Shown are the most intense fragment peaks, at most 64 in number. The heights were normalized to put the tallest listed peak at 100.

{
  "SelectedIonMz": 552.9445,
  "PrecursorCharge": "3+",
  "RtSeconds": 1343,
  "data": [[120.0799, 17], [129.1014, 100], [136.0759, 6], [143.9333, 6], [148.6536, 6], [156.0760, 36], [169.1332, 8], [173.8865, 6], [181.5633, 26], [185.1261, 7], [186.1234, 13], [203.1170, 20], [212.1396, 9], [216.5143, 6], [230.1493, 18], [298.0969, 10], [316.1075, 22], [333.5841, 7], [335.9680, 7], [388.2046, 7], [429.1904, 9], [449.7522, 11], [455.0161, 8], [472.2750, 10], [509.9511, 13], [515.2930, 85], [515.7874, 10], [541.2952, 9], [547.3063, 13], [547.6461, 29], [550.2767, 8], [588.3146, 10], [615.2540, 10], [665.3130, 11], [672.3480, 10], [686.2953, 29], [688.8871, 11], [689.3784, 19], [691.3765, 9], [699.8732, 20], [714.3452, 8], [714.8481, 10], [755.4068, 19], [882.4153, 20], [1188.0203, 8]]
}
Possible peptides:
* TKVGKTC[+57.0215]PVAGEIC[+57.0215]H - 99%
Mods: carbamidomethylation on C7 and carbamidomethylation on C14
Theoretical neutral mass: 1655.8123 Da
Intensity explained: 27%
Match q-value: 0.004
Protein match: Small G protein signaling modulator 2 (SGSM2, O43147)
Protein's organism: Homo sapiens
Peptide ends: one end was not made by the enzyme
What each peak is:
y1: 156.0760
b2-H2O: 212.1396
b2: 230.1493
y2-H2O: 298.0969
y2: 316.1075
b7 2+: 388.2046
y3: 429.1904
b11-H2O 2+: 541.2952
y5: 615.2540
y6: 686.2953
y13 2+: 714.3452
y13 2+ isotope: 714.8481
y8: 882.4153

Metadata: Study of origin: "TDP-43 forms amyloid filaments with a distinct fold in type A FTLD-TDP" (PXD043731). Organism: Homo sapiens. The proteins were cleaved with chymotrypsin. Note that the data were acquired on Orbitrap Eclipse with HCD fragmentation.